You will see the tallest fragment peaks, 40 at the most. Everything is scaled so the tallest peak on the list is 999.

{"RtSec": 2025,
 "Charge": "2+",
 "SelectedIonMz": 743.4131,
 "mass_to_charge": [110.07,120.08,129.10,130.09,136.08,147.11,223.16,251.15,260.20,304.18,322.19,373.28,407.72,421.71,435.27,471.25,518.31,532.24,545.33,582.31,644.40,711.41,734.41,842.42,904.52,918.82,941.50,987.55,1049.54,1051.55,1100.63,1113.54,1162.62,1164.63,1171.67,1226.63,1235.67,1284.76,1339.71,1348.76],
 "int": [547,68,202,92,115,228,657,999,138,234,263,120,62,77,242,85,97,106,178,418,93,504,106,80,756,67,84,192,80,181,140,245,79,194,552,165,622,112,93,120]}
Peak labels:
- 147.11: y1
- 260.20: y2
- 373.28: y3
- 545.33: y5
- 644.40: y6
- 904.52: y8
- 1051.55: y9
- 1164.63: y10
- 1235.67: y11
- 1348.76: y12
- 251.15: b2
- 322.19: b3
- 435.27: b4
- 582.31: b5
- 842.42: b7
- 421.71: b7²⁺
- 941.50: b8
- 471.25: b8²⁺
- 1113.54: b10
- 1226.63: b11
- 1339.71: b12
- 129.10: y1-H2O
- 130.09: y1-NH3
- 987.55: y9-CH4SO
- 1100.63: y10-CH4SO
- 1171.67: y11-CH4SO
- 1284.76: y12-CH4SO
- 304.18: b3-H2O
- 518.31: b5-CH4SO
- 1049.54: b10-CH4SO
- 1162.62: b11-CH4SO
- 223.16: a2
- 711.41: precursor-CH4SO²⁺
- 734.41: precursor-H2O²⁺
- 532.24: internal PYVGD
- 110.07: immonium H
- 136.08: immonium Y
First choice: HLALM[Oxidation]PYVGDLLK - 0.99
Mods: oxidation on M5
Chemical formula: C69H112N16O18S
Calculated mass: 1484.8061 Da
Precursor mass error: +3.7 ppm
Intensity explained: 98%
Backbone bonds with an ion: 10 of 12
Protein's organism: Cellulophaga lytica
Measured neutral mass: 1484.812 Da

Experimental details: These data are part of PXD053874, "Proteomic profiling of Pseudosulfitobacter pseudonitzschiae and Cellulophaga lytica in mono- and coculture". Organisms in this study: Cellulophaga lytica and Pseudosulfitobacter pseudonitzschiae. Digest: trypsin. Peptides were fragmented with HCD and the spectra were recorded on Orbitrap Exploris 480.